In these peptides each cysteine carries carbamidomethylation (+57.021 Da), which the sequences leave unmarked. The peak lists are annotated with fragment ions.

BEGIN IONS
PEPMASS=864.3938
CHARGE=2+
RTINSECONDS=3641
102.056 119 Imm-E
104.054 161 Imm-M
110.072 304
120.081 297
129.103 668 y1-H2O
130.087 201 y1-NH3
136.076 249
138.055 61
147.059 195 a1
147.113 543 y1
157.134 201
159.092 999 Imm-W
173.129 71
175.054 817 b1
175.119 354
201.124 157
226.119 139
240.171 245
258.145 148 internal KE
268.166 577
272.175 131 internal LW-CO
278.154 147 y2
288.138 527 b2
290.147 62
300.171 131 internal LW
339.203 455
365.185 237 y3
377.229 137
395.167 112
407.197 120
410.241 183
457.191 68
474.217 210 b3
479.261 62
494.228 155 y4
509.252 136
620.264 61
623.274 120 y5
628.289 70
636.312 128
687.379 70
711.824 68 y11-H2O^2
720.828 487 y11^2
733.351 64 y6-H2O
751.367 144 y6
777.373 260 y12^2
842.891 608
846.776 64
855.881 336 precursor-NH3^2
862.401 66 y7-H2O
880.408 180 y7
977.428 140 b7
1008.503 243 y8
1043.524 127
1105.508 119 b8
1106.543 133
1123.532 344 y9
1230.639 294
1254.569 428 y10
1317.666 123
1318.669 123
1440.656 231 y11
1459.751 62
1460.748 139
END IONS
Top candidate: [Carbamyl]-MLWMDKEKEESMK
Est. probability: 0.99
Molecular formula: C73H118N18O24S3
Monoisotopic mass: 1726.7729 Da
Precursor error: +0.1 ppm
Intensity explained: 59%
Backbone bonds with an ion: 12 of 12
Residues the ladder does not order: none

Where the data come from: This sample is of Homo sapiens origin. Experimental condition: material: kidney tissue; method: LC-MS/MS, Q Exactive HF. The protease used was trypsin. Fragmentation was done with HCD.